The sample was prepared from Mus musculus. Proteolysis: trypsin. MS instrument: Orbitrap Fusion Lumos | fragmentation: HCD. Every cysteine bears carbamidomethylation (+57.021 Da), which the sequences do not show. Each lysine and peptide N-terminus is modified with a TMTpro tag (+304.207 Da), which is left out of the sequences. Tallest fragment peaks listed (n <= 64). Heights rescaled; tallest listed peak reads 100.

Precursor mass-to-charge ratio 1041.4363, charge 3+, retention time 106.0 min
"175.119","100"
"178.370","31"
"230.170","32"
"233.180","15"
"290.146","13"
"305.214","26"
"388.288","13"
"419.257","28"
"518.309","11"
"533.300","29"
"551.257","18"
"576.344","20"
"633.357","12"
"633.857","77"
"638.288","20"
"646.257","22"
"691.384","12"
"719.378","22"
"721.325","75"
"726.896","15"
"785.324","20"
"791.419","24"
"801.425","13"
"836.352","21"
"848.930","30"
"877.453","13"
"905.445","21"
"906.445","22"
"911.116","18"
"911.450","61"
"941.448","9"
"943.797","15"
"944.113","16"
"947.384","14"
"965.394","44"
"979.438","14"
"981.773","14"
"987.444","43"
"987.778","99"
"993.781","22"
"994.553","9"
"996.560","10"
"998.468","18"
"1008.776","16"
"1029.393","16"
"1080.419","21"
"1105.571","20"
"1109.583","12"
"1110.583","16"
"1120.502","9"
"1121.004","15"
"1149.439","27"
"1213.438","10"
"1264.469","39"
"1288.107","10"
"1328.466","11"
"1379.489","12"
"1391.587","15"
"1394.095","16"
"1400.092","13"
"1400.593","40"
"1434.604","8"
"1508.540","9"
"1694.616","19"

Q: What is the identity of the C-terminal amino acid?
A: R = arginine.

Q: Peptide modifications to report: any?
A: Yes, report phosphorylation on S10 and oxidation on M14.

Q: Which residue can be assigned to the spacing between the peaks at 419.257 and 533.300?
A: It works out to 114.043, which fits asparagine (N) (residue mass 114.043).

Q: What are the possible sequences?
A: {"NNWKDWEDDS(ph)DEDM(ox)SNFDR": "near certain"}

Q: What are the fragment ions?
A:
y1 +R: 175.119
y2 +D: 290.146
y4 +NF: 551.257
y5 +S: 638.288
y6 +M(ox): 785.324
y8 +ED: 1029.393
b1 +N: 419.257
b2 +N: 533.300
b3 +W: 719.378
b4^2+ +K: 576.344
b5^2+ +D: 633.857
b6^2+ +W: 726.896
b7^2+ +E: 791.419
b8^2+ +D: 848.930
b9^2+ +D: 906.445
y6-CH4SO: 721.325
y7-CH4SO: 836.352
y8-CH4SO: 965.394
y9-CH4SO: 1080.419
y10-H3PO4: 1213.438
y11-H3PO4: 1328.466
b11-H3PO4^2+: 998.468
b13-H3PO4^2+: 1120.502
a3: 691.384
precursor-H3PO4^3+: 1008.776
whole tag: 305.214
b13-H3PO4^2+ isotope: 1121.004